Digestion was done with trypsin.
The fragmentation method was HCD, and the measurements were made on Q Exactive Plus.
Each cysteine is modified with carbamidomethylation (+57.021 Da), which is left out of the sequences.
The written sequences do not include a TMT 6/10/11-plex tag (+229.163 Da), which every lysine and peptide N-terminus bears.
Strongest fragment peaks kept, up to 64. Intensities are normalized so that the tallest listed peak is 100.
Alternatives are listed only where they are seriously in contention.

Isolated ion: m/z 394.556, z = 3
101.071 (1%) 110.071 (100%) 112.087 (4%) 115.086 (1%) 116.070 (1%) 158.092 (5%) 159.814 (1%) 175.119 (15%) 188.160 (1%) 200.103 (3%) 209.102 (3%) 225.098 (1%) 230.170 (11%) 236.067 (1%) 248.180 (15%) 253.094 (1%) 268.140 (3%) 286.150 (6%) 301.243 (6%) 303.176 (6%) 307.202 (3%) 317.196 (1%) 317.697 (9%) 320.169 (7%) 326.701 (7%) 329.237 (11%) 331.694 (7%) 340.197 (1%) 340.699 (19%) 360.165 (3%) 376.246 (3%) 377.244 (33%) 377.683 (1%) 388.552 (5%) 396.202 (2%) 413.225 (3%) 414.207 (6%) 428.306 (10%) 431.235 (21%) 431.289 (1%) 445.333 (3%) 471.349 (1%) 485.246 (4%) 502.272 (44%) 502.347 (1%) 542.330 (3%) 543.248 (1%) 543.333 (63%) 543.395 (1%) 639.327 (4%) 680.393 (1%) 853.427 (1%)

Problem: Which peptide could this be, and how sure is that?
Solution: {"VVDHAQQR": "firm"}

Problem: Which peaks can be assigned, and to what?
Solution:
  110.071 Imm-H
  543.333 b3
  502.272 y4
  431.235 y3
  340.699 b4++
  175.119 y1
  230.170 tag ion
  329.237 b1
  428.306 b2
  331.694 b4-H2O++
  320.169 y5++
  301.243 a1
  414.207 y3-NH3
  286.150 y2-NH3
  303.176 y2
  158.092 y1-NH3
  388.552 precursor-H2O+++
  639.327 y5
  485.246 y4-NH3
  112.087 Imm-R-NH3
  413.225 y3-H2O
  209.102 internal HA
  200.103 internal AQ
  101.071 Imm-Q
  253.094 internal DH
  225.098 internal DH-CO
  680.393 b4
  853.427 y7
  377.683 y6++

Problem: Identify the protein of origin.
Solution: UDP-N-acetylmuramoyl-L-alanyl-D-glutamate--2,6-diaminopimelate ligase (murE, A0A3T1CGY9), residues 242 to 249.